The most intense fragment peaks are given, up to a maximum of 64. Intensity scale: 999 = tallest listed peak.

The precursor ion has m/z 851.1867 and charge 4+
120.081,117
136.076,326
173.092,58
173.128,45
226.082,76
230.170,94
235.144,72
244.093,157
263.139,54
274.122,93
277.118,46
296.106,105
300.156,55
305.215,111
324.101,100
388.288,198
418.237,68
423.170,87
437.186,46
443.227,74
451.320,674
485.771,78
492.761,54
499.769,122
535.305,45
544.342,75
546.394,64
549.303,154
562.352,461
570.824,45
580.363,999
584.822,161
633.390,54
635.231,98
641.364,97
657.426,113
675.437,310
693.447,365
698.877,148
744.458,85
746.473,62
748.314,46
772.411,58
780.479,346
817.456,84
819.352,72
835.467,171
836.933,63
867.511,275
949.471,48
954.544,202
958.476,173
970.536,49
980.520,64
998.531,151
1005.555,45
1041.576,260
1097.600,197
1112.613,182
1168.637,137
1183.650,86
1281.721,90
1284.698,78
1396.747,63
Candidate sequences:
  EK(tmtpro)LC(cam)YVALDFENEMATAASSSSLEK(tmtpro), likely, 75%
  K(tmtpro)ELC(cam)YVALDFENEMATAASSSSLEK(tmtpro), unlikely, 25%
Two adjacent residues could be the other way round.
Precursor neutral mass: 3400.718 Da
Peak labels (first sequence):
120.081,117 "F immonium"
136.076,326 "Y immonium"
173.092,58 "internal-AT"
173.128,45 "unknown"
226.082,76 "internal-EN-H2O"
230.170,94 "unknown"
235.144,72 "internal-YV-CO"
244.093,157 "internal-EN"
263.139,54 "internal-YV"
274.122,93 "internal-LC(cam)"
277.118,46 "internal-FE"
296.106,105 "internal-C(cam)Y-CO"
300.156,55 "internal-ALD"
305.215,111 "intact tag"
324.101,100 "internal-C(cam)Y"
388.288,198 "unknown"
418.237,68 "b4 2+"
423.170,87 "internal-C(cam)YV"
437.186,46 "internal-LC(cam)Y"
443.227,74 "unknown"
451.320,674 "y1"
485.771,78 "unknown"
492.761,54 "unknown"
499.769,122 "b5 2+"
535.305,45 "unknown"
544.342,75 "b2-H2O"
546.394,64 "internal-K(tmtpro)L"
549.303,154 "b6 2+"
562.352,461 "b2"
570.824,45 "unknown"
580.363,999 "y2"
584.822,161 "b7 2+"
633.390,54 "unknown"
635.231,98 "unknown"
641.364,97 "b8 2+"
657.426,113 "b3-H2O"
675.437,310 "b3"
693.447,365 "y3"
698.877,148 "b9 2+"
744.458,85 "unknown"
746.473,62 "unknown"
748.314,46 "unknown"
772.411,58 "b10 2+"
780.479,346 "y4"
817.456,84 "b4-H2O"
819.352,72 "unknown"
835.467,171 "b4"
836.933,63 "b11 2+"
867.511,275 "y5"
949.471,48 "b13-H2O 2+"
954.544,202 "y6"
958.476,173 "b13 2+"
970.536,49 "a5"
980.520,64 "b5-H2O"
998.531,151 "b5"
1005.555,45 "unknown"
1041.576,260 "y7"
1097.600,197 "b6"
1112.613,182 "y8"
1168.637,137 "b7"
1183.650,86 "y9"
1281.721,90 "b8"
1284.698,78 "y10"
1396.747,63 "b9"

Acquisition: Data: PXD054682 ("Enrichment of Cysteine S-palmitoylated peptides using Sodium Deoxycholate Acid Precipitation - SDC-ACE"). The study's record names Acyrthosiphon pisum and Mus musculus. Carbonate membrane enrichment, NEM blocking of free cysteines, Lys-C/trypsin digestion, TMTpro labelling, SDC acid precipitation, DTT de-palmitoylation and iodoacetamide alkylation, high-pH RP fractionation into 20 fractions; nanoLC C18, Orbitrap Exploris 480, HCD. Sample conditions: material: tissue membrane protein fraction (pooled TMT mix of six tissues); tmt channels: kidney, heart, brain, liver, brown adipose tissue, white adipose tissue (2 replicates each), tissue mixture; extract: SDC-ACE enriched de-palmitoylated peptides; method: TMTpro labelling, high pH RP fractionation, Orbitrap Exploris 480, HCD; fraction: high pH fraction 05. Digestion: trypsin. The experiment used HCD for fragmentation.